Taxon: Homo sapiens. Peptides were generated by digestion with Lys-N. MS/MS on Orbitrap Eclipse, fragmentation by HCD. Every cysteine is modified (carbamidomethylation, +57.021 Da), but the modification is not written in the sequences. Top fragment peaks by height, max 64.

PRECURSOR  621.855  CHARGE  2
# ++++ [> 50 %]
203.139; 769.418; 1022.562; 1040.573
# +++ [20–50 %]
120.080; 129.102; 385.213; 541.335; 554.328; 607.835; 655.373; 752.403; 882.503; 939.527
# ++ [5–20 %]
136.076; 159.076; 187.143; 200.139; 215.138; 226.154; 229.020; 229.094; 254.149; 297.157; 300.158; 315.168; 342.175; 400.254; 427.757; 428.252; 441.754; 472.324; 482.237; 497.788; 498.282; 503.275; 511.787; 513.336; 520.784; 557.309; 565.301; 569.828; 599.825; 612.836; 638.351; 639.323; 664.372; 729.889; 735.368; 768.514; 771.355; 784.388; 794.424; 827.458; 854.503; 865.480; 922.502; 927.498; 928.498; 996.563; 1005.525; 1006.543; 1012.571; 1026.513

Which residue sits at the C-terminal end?
It is alanine (A).

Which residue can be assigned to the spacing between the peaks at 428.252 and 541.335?
The residue matching the gap of 113.083 is leucine or isoleucine (L/I), residue mass 113.084.

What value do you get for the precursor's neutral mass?
Take the m/z, subtract 1.00728, multiply what remains by 2, and you get 1241.695 Da.

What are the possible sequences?
KADLINNLGTIA
Conf.: 0.99

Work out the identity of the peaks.
159.076 int. GT, 187.143 int. TI-CO, 200.139 b_2, 203.139 y_2, 215.138 int. TI, 229.094 int. NN, 297.157 b_3-H2O, 315.168 b_3, 342.175 int. INN, 385.213 b_7++, 400.254 a_4, 428.252 b_4, 441.754 b_8++, 511.787 b_10-H2O++, 513.336 a_5, 520.784 b_10++, 541.335 b_5, 638.351 b_6-NH3, 655.373 b_6, 752.403 b_7-NH3, 769.418 b_7, 854.503 a_8, 865.480 b_8-NH3, 882.503 b_8, 922.502 b_9-NH3, 939.527 b_9, 1012.571 a_10, 1022.562 b_10-H2O, 1040.573 b_10

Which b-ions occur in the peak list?
b2, b3, b4, b5, b6, b7, b8, b9 and b10.

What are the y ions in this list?
y2.

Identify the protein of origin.
Heat shock protein HSP 90-alpha A2 (HSP90AA2P, Q14568), residues 100 to 111 (not unique: other genes encoding it, 3).

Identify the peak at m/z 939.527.
m/z 939.527 is assigned as b_9, that is, the first 9 residues (KADLINNLG), charge 1+.